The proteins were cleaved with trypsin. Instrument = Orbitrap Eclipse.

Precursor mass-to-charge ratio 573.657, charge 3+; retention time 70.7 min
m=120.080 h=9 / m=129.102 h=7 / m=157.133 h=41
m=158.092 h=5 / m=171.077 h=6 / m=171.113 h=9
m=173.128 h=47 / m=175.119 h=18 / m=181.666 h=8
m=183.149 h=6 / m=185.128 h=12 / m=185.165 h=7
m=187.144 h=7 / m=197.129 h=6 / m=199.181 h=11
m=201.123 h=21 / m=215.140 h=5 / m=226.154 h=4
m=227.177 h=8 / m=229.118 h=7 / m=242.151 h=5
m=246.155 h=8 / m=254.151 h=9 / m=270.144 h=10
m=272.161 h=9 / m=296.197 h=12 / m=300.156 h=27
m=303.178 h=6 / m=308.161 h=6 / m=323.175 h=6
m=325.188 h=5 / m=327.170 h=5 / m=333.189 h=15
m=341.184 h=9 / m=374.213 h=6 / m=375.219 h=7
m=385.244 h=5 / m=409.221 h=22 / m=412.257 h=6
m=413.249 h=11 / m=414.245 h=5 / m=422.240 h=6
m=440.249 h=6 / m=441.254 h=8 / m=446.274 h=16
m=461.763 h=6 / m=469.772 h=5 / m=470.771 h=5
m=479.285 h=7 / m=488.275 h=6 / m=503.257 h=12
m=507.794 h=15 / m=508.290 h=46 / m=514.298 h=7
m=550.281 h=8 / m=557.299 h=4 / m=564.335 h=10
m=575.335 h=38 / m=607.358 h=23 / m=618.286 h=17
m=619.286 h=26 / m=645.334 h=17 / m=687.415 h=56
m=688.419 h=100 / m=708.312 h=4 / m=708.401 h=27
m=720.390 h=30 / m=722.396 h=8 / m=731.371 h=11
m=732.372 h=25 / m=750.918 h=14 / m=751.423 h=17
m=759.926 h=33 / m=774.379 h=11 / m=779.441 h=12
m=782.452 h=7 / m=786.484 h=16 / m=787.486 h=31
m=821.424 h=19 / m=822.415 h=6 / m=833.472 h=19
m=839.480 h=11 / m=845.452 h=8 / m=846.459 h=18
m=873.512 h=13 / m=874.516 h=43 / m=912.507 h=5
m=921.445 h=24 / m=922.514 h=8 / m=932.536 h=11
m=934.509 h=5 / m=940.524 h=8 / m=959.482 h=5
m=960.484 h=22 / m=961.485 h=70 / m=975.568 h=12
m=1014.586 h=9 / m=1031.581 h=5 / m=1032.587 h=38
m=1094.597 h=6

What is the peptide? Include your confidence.
TVSRPLGAGTATVVFSR
Estimated confidence: very high, 99%
Also possible: none

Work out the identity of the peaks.
a2 (173.128), y4 (508.290), y15^2 (759.926), y6 (708.401), y5 (607.358), y3 (409.221), b2 (201.123), y1 (175.119), y15-NH3^2 (751.423), y15-H2O^2 (750.918), y7 (779.441), b9 (839.480), b3-H2O (270.144), immonium F (120.080), internal-ATV (272.161), internal-ATV-H2O (254.151), b10-H2O (922.514), b10 (940.524), b8 (782.452), b12-H2O (1094.597), b10-H2O^2 (461.763), internal-LGA (242.151), y1-NH3 (158.092), b10^2 (470.771)
Another precursor seems to contribute: AIDLIDEAGAR/2 at m/z 572.30, with b2 (185.128), y2 (246.155), b3 (300.156), y3 (303.178), y4 (374.213), y5 (503.257), y6 (618.286), y7 (731.371), y9 (959.482)